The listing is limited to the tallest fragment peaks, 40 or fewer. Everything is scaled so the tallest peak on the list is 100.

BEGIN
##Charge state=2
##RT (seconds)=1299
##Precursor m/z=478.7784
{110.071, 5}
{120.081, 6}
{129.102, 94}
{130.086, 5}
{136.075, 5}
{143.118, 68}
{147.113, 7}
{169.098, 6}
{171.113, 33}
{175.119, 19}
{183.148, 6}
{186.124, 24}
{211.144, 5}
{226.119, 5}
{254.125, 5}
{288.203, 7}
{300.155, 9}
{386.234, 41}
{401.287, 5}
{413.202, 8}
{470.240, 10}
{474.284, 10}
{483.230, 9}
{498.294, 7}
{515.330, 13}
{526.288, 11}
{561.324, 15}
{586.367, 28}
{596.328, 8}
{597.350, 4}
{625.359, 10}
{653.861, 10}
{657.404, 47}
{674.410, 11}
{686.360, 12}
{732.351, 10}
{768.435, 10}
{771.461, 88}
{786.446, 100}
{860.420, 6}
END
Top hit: AVEAANILR (99%)
Mods: none
Theoretical neutral mass: 955.5451 Da
Bonds covered: 7 of 8
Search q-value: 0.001
Precursor neutral mass: 955.542 Da
Specificity: one end was not made by the enzyme
Fragment ions:
786.446	y7
143.118	a2
657.404	y6
171.113	b2
586.367	y5
175.119	y1
515.330	y4
768.435	y7-H2O
300.155	b3
288.203	y2
401.287	y3

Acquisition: Species sampled: Akkermansia muciniphila ATCC BAA-835. Conditions of this sample: strain: MucT (ATCC BAA-835); material: cells; medium: basal medium; treatment: vehicle control; time: 21 h. The proteins were cleaved with trypsin. The fragmentation method was HCD, and the measurements were made on Orbitrap Exploris 480.